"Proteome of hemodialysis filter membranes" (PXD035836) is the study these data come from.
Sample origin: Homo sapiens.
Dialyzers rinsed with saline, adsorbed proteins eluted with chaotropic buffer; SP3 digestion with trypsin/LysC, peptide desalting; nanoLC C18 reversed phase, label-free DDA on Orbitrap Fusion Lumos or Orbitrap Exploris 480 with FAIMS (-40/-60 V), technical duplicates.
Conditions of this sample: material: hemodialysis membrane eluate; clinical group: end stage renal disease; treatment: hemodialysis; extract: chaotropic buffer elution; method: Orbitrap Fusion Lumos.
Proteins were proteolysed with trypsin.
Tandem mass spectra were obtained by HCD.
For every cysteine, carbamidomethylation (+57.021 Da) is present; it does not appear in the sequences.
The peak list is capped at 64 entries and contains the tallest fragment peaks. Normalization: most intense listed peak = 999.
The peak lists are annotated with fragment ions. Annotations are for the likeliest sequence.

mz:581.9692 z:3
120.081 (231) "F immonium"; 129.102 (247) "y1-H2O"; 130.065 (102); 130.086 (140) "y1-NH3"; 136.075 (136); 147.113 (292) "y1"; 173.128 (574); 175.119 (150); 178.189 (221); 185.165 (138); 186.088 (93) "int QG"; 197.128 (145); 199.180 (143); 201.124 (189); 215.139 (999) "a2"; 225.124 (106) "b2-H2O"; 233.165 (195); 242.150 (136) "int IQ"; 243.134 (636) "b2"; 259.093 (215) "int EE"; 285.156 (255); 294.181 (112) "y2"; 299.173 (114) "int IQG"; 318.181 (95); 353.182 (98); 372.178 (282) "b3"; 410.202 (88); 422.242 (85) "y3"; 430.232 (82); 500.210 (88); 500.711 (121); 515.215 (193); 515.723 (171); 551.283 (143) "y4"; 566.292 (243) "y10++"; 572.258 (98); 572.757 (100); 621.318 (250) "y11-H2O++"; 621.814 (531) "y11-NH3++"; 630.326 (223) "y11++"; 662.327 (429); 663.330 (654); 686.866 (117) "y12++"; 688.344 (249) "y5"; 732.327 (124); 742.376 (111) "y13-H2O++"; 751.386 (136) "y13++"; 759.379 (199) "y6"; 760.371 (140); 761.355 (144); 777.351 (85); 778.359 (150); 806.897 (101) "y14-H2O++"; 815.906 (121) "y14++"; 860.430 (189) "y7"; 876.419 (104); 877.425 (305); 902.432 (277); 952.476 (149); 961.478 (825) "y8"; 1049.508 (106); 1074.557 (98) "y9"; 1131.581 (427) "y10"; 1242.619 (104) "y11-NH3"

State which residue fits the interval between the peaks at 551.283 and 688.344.
The difference is 137.061, which corresponds to histidine (H), residue mass 137.059.

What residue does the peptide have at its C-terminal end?
Lysine, i.e. K.

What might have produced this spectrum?
IEEIQGLTTAHEQFK
Match probability: 99%